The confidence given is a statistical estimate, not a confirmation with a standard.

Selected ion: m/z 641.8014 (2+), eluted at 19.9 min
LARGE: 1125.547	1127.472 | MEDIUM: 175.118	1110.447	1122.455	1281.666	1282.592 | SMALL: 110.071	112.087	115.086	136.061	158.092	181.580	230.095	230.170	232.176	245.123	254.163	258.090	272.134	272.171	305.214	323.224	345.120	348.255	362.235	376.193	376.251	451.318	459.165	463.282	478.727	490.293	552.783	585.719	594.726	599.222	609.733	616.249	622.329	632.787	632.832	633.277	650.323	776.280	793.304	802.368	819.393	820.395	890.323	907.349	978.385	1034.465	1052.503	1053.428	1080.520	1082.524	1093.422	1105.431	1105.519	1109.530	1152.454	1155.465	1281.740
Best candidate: (+304.21)-ANC(+57.02)PC(+57.02)SNR
ID confidence: almost certain
Mods: a TMTpro tag on the N-terminus, carbamidomethylation on C3 and carbamidomethylation on C5 | Precursor error: +0.3 ppm | Bond coverage: 5 of 7 | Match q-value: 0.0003 | Protein: Lysine-specific demethylase 3A (Kdm3a, Q6PCM1) | Protein positions: 749-756 | Organism: Mus musculus | Observed mass: 1281.588 Da | Order taken from the database: P4-C5, S6-N7
Explained peaks:
1282.592	parent
175.118	y1
650.323	b3
633.277	y5
616.249	y5-NH3
490.293	b2
305.214	tag ion
158.092	y1-NH3
376.251	b1
907.349	y7
622.329	a3
890.323	y7-NH3
112.087	immonium R-NH3
793.304	y6
272.134	y2-NH3
776.280	y6-NH3
376.193	y3
348.255	a1

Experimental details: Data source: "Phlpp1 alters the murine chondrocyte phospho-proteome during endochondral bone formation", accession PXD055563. The sample material stems from Mus musculus. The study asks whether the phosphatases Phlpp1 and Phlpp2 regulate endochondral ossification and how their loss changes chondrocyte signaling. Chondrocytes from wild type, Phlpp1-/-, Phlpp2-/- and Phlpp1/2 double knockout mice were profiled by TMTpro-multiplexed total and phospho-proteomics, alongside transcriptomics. Sample conditions: material: chondrocytes; extract: total protein (unenriched); fraction: 06. The proteins had been digested by trypsin. Measured on Orbitrap Fusion Lumos.